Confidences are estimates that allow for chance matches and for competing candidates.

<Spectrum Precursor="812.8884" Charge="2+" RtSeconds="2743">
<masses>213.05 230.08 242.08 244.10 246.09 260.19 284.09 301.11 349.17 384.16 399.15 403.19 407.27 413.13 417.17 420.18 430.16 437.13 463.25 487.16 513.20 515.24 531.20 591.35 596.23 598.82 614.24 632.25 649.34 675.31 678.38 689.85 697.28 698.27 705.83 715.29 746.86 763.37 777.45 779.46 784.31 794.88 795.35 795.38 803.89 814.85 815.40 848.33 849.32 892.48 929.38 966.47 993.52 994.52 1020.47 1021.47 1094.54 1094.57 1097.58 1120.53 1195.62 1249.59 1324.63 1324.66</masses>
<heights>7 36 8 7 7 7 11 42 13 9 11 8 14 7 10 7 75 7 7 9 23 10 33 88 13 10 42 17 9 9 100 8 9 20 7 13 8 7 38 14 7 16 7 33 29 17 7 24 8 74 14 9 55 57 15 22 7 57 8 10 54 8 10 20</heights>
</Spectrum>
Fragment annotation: -
Hits: no peptide assigned
Measured neutral mass: 1623.762 Da

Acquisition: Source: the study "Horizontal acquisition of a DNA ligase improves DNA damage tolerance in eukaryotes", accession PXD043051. The biological material was derived from Adineta vaga. The sample: material: whole animal soluble protein extract. Digestion enzyme: trypsin. Note that the instrument was timsTOF Pro.